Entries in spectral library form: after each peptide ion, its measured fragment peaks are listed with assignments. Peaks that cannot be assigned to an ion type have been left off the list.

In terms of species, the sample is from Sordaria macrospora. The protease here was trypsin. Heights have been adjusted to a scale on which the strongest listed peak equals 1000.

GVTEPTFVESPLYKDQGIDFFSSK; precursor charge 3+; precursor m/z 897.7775
199.108 / 195 "int. PT"
203.102 / 170 "int. TE-CO"
213.087 / 283 "int. TE-H2O"
231.097 / 327 "int. TE"
234.144 / 108 "y2"
240.133 / 660 "b3-H2O"
258.145 / 399 "b3"
321.176 / 241 "y3"
328.165 / 189 "int. PTF-H2O"
346.175 / 198 "int. PTF"
369.176 / 399 "b4-H2O"
387.187 / 102 "b4"
429.212 / 82 "int. KDQG"
445.246 / 143 "int. PTFV"
468.246 / 198 "y4"
574.285 / 195 "int. PTFVE"
615.315 / 349 "y5"
661.318 / 212 "int. PTFVES"
730.339 / 269 "y6"
823.416 / 92 "b15-H2O^2"
900.453 / 181 "y8"
1011.483 / 112 "y9-NH3"
1028.512 / 116 "y9"
1143.530 / 236 "y10"
1144.553 / 377 "b11"
1209.087 / 127 "y21-NH3^2"
1271.624 / 416 "y11"
1434.681 / 257 "y12"
1644.827 / 1000 "y14"
1731.867 / 882 "y15"
1860.896 / 598 "y16"
1959.970 / 639 "y17"
2107.032 / 981 "y18"
2190.056 / 113 "y19-H2O"
2208.079 / 481 "y19"
2305.137 / 586 "y20"
ID confidence: almost certain, 99%

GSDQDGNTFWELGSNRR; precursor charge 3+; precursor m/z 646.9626
145.061 / 78 "b2"
159.092 / 17 "imm W"
175.119 / 75 "y1"
185.055 / 45 "int. SD-H2O"
203.066 / 23 "int. SD"
242.077 / 183 "b3-H2O"
244.092 / 114 "int. DQ"
259.104 / 43 "int. GSN"
260.087 / 38 "b3"
295.162 / 12 "y5^2"
351.703 / 67 "y6^2"
370.135 / 32 "b4-H2O"
371.121 / 15 "b4-NH3"
388.146 / 21 "b4"
416.225 / 46 "y7^2"
485.162 / 13 "b5-H2O"
509.266 / 153 "y8^2"
572.291 / 97 "y5-NH3"
582.798 / 190 "y9^2"
589.318 / 18 "y5"
633.324 / 198 "y10^2"
681.829 / 22 "y11-NH3^2"
685.376 / 89 "y6-NH3"
690.345 / 122 "y11^2"
710.344 / 42 "y12-NH3^2"
718.855 / 1000 "y12^2"
767.857 / 37 "y13-NH3^2"
776.369 / 916 "y13^2"
814.418 / 88 "y7-NH3"
831.398 / 94 "y14-H2O^2"
831.884 / 431 "y14-NH3^2"
840.397 / 250 "y14^2"
888.901 / 27 "y15-H2O^2"
889.391 / 43 "y15-NH3^2"
897.911 / 155 "y15^2"
1000.498 / 116 "y8-NH3"
ID confidence: almost certain, 99%

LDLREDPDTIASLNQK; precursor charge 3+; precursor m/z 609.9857
129.102 / 52 "y1-H2O"
147.112 / 55 "y1"
187.143 / 84 "int. TI-CO"
201.123 / 68 "a2"
213.087 / 50 "int. DP"
215.139 / 201 "int. TI"
229.118 / 54 "b2"
243.108 / 59 "int. NQ"
257.159 / 28 "y2-H2O"
258.143 / 65 "y2-NH3"
275.171 / 59 "y2"
296.123 / 52 "int. PDT-H2O"
314.134 / 70 "int. PDT"
372.186 / 85 "y3-NH3"
386.204 / 23 "int. ASLN"
389.214 / 170 "y3"
477.727 / 24 "b8^2"
502.299 / 123 "y4"
514.261 / 251 "int. DLRE"
519.249 / 85 "b9-H2O^2"
528.252 / 69 "b9^2"
572.303 / 23 "y5-NH3"
589.330 / 542 "y5"
642.354 / 60 "y6-H2O"
643.338 / 60 "y6-NH3"
660.364 / 1000 "y6"
724.362 / 45 "b6-H2O"
742.370 / 570 "b6"
773.450 / 174 "y7"
874.492 / 68 "y8"
954.452 / 367 "b8"
1037.489 / 428 "b9-H2O"
1038.475 / 61 "b9-NH3"
1055.499 / 416 "b9"
ID confidence: almost certain, 99%

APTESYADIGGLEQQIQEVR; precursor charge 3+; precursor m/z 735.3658
169.097 / 53 "b2"
171.113 / 100 "int. IG"
175.119 / 454 "y1"
215.140 / 44 "int. LE-CO"
228.134 / 82 "int. IGG"
240.097 / 255 "int. EQ-H2O"
243.134 / 91 "int. LE"
257.125 / 87 "int. QQ"
258.108 / 124 "int. EQ"
274.187 / 494 "y2"
310.141 / 85 "int. PTE-H2O"
328.150 / 85 "int. PTE"
357.177 / 81 "int. QEV"
399.188 / 91 "b4"
403.230 / 428 "y3"
415.183 / 71 "int. PTES"
486.218 / 58 "b5"
513.279 / 83 "y4-H2O"
531.288 / 904 "y4"
621.284 / 53 "a6"
631.270 / 113 "b6-H2O"
644.373 / 916 "y5"
649.284 / 181 "b6"
720.317 / 88 "b7"
772.430 / 808 "y6"
817.332 / 88 "b8-H2O"
835.347 / 809 "b8"
883.466 / 368 "y7-NH3"
900.489 / 1000 "y7"
930.412 / 99 "b9-H2O"
948.424 / 200 "b9"
1012.511 / 155 "y8-NH3"
1029.535 / 697 "y8"
1034.482 / 44 "a11"
1044.470 / 130 "b11-H2O"
1062.476 / 574 "b11"
1175.546 / 148 "b12"
1199.629 / 52 "y10"
ID confidence: almost certain, 99%